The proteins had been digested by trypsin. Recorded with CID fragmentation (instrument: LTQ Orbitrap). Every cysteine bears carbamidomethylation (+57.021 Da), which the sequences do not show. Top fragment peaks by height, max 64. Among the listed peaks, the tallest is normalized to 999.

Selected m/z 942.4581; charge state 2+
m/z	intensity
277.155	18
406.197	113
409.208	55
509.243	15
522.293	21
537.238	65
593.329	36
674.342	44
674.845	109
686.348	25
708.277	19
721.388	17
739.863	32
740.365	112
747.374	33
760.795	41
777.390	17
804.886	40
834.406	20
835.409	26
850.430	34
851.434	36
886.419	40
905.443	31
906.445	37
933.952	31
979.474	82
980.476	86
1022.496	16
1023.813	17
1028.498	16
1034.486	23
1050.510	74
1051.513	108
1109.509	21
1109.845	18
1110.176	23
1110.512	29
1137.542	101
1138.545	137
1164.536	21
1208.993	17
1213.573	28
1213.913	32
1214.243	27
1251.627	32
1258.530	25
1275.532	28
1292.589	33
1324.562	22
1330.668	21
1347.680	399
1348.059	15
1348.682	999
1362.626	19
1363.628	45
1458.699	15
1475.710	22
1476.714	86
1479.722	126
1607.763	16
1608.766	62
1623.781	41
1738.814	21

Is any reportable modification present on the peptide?
No, there is none to report.

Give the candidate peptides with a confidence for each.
{"IYEMPLSAEEQALFDK": "near certain, 99%"}

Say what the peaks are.
y12 (1347.680); y10 13C (1138.545); b3 (406.197); y10 (1137.542); y8 13C (980.476); y8 (979.474); y9 (1050.510); b4 (537.238); y3 (409.208); y12 2+ (674.342); y5 (593.329); y7 13C (851.434); y7 (850.430); b6 (747.374); y13 2+ (739.863); b8 (905.443); prec-NH3 2+ (933.952); b9 (1034.486); b13 (1475.710); y4 (522.293); b7 (834.406); b12 (1362.626); b2 (277.155); y6 (721.388); y14 (1607.763); a4 (509.243)

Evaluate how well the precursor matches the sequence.
By calculation the m/z is 942.4584, which means an error of -0.3 ppm.

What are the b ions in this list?
b2, b3, b4, b6, b7, b8, b9, b12 and b13.

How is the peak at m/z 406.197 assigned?
That's b3 at m/z 406.197, in other words the first 3 residues (IYE), charge 1+.

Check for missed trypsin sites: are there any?
No site was missed.